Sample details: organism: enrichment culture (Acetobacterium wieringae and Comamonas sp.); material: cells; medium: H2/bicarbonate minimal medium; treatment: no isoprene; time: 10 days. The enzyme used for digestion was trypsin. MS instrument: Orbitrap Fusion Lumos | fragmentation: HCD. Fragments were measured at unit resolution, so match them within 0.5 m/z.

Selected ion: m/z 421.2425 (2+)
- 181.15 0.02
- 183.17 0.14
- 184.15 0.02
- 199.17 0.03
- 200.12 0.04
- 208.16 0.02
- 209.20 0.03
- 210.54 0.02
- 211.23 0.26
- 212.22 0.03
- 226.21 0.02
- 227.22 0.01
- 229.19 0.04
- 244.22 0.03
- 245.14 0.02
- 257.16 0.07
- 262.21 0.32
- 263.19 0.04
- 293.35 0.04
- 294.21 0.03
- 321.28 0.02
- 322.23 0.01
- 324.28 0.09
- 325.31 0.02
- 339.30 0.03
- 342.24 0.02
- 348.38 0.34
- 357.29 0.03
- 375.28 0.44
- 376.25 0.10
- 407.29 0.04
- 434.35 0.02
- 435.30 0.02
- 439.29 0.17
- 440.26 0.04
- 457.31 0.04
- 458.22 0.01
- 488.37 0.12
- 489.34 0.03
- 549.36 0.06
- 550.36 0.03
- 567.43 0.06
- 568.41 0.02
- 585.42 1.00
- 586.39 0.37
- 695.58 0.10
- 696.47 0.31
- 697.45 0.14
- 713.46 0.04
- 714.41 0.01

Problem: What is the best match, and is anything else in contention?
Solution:
#1 GAQPIIDK, 0.99

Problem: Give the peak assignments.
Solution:
y2	262.21
y3	375.28
y4	488.37
y5	585.42
y5++	293.35
y6	713.46
b3	257.16
y2-H2O	244.22
y5-H2O	567.43
y6-NH3	696.47
a3	229.19
a5	439.29
b7 or y6-H2O	695.58
y3 iso1	376.25
y4 iso1	489.34
y5 iso1	586.39
y6-NH3 iso1	697.45
y6 iso1	714.41